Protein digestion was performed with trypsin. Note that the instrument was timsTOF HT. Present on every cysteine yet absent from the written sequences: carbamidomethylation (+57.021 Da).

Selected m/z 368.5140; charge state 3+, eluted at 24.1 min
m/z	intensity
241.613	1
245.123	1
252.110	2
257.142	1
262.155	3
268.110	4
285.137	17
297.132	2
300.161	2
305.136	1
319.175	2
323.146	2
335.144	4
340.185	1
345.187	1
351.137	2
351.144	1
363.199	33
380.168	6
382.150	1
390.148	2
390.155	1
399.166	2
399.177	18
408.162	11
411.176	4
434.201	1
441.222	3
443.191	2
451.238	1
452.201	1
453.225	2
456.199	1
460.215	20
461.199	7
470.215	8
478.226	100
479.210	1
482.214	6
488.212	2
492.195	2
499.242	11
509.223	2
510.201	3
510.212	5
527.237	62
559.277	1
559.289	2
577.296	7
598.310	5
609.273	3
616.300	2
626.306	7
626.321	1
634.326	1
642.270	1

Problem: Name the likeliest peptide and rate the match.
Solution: FHNAGVDTSR, confident

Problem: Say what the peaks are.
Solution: 262.155 -> y(2) | 363.199 -> y(3) | 478.226 -> y(4) | 577.296 -> y(5) | 285.137 -> b(2) | 399.177 -> b(3) | 470.215 -> b(4) | 527.237 -> b(5) | 626.306 -> b(6) | 245.123 -> y(2)-NH3 | 345.187 -> y(3)-H2O | 460.215 -> y(4)-H2O | 461.199 -> y(4)-NH3 | 559.289 -> y(5)-H2O | 616.300 -> y(6)-H2O | 382.150 -> b(3)-NH3 | 452.201 -> b(4)-H2O | 509.223 -> b(5)-H2O | 510.212 -> b(5)-NH3 | 609.273 -> b(6)-NH3 | 456.199 -> b(9)-H2O++ | 257.142 -> a(2) | 499.242 -> a(5) | 598.310 -> a(6) | 252.110 -> internal HN | 323.146 -> internal HNA | 380.168 -> internal HNAG